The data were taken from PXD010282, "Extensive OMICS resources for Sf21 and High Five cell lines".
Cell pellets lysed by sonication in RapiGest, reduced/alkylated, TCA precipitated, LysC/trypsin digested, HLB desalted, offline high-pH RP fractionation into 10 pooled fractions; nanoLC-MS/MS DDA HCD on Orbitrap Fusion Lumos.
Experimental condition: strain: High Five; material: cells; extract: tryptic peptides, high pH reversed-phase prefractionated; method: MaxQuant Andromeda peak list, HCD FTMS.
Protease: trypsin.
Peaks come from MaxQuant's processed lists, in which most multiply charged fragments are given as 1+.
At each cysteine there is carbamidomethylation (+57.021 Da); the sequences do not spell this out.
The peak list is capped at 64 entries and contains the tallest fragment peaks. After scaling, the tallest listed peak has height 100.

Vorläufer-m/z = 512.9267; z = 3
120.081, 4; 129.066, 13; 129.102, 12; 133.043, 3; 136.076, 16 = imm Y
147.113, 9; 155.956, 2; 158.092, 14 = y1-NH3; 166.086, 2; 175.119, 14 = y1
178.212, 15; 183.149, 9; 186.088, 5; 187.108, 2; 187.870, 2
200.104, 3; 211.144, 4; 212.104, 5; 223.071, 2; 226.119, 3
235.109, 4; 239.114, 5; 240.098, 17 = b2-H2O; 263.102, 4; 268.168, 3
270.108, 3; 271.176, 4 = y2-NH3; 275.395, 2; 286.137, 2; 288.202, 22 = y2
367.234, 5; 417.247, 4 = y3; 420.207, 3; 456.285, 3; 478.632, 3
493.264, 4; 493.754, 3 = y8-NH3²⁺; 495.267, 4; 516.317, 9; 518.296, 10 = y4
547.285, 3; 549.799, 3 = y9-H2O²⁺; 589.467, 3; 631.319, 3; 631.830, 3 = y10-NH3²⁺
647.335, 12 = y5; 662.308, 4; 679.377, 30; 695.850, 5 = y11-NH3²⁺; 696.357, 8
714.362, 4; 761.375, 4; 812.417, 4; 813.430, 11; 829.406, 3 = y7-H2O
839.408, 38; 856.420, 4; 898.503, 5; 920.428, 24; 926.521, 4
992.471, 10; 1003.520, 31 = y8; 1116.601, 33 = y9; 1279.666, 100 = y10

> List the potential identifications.
EQYLRAEETELR, probability 0.99

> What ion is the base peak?
Ion: y10. m/z: 1279.666. Corresponds to the last 10 residues (YLRAEETELR), charge 1+.

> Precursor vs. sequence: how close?
That is an error of +0.2 ppm, since the calculated m/z is 512.9266.

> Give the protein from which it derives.
Splicing factor 3B subunit 1 (LOC118267312, A0A9R0E5H7, Spodoptera frugiperda), residues 160 to 171; it is shared, with other genes numbering 3.